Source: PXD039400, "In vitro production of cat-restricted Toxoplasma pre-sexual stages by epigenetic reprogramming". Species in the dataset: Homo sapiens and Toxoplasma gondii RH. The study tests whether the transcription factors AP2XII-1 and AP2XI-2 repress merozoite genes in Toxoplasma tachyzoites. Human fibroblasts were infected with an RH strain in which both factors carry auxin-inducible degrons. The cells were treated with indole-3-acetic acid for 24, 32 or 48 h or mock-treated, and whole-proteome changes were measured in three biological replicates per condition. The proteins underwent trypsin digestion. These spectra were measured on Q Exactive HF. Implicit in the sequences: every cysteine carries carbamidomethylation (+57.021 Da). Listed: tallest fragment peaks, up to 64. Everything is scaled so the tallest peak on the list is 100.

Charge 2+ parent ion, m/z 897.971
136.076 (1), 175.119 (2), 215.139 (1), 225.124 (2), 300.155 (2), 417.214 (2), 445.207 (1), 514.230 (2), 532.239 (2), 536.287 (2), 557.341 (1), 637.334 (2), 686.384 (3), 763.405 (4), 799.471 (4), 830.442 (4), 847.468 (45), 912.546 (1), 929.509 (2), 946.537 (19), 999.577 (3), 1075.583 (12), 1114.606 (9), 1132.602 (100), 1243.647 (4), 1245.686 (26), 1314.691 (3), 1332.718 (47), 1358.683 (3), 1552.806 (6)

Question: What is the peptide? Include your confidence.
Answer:
- ELGYSIGEVPITFVDR (prob. 0.99)

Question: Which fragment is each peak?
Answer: 1132.602 y10, 1332.718 y12, 847.468 y7, 1245.686 y11, 946.537 y8, 1075.583 y9, 1552.806 y14, 830.442 y7-NH3, 637.334 y5, 532.239 b5-H2O, 225.124 b2-H2O, 300.155 b3, 929.509 y8-NH3, 536.287 y4, 175.119 y1, 136.076 immonium Y, 215.139 a2, 445.207 b4-H2O

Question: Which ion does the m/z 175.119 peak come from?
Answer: The ion observed at m/z 175.119 is y1. It represents the last residue (R), charge 1+.

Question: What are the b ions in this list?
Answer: b3.

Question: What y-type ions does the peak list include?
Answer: y1, y4, y5, y7, y8, y9, y10, y11, y12 and y14.